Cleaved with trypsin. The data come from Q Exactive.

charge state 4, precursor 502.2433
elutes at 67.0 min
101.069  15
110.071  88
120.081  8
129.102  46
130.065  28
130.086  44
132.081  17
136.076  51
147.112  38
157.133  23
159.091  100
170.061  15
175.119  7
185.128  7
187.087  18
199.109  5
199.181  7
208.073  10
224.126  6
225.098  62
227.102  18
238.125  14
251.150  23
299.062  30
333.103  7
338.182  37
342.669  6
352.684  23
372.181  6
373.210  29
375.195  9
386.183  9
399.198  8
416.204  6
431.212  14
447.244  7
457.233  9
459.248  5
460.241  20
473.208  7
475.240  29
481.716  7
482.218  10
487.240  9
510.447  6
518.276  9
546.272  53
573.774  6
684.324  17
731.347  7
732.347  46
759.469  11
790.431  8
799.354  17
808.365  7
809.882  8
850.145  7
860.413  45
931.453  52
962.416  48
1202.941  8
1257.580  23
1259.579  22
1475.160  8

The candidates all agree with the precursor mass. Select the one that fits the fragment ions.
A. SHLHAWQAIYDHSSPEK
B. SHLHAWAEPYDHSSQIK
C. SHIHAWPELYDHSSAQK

Option A.

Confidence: 0.99
Fragment annotation: {"imm(H)": 110.071, "y1-H2O": 129.102, "y1-NH3": 130.086, "imm(Y)": 136.076, "y1": 147.112, "AI-CO internal": 157.133, "imm(W)": 159.091, "AI internal": 185.128, "PE-CO internal": 199.109, "b2": 225.098, "PE internal": 227.102, "b4^2+": 238.125, "HL internal": 251.150, "b3": 338.182, "y6^2+": 342.669, "y3": 373.210, "AWQ internal": 386.183, "a4": 447.244, "b4-H2O": 457.233, "HLHA internal": 459.248, "y4": 460.241, "y8-NH3^2+": 473.208, "b4": 475.240, "y8^2+": 481.716, "b12^3+": 487.240, "b5": 546.272, "y10^2+": 573.774, "y6": 684.324, "b6": 732.347, "y7": 799.354, "b14-H2O^2+": 808.365, "b7": 860.413, "b8": 931.453, "y8": 962.416, "y11-NH3": 1257.580}